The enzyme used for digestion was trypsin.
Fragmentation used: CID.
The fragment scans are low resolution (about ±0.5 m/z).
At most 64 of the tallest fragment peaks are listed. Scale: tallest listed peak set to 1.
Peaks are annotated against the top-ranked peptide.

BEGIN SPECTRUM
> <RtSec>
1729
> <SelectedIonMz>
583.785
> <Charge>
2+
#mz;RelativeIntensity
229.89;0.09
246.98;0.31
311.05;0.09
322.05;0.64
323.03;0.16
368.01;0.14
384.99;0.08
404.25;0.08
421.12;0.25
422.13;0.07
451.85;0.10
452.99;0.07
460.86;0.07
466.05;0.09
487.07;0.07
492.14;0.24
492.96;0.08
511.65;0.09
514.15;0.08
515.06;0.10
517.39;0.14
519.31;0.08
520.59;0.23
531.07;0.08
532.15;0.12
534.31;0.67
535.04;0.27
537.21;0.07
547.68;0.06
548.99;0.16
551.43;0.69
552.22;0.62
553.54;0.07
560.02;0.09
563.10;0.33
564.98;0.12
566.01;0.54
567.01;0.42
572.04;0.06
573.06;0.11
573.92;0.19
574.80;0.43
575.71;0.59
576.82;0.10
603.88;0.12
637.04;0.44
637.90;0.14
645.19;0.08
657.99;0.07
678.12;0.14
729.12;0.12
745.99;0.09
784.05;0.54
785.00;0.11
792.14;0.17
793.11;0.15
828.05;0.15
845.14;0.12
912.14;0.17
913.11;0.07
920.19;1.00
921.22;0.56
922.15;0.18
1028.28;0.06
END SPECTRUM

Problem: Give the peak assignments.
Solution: 920.19 = y8, 534.31 = y9^2+, 322.05 = y2, 921.22 = y8 isotope, 574.80 = prec-18^2+, 563.10 = y5, 246.98 = b2, 421.12 = y3, 492.14 = y4, 792.14 = y7, 678.12 = y6, 845.14 = b8, 729.12 = b7-17, 492.96 = y4 isotope, 657.99 = b6-17, 422.13 = y3 isotope, 460.86 = y8^2+

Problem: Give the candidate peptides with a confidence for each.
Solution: VM[+15.9949]QNDAAVFR
Posterior probability: 99%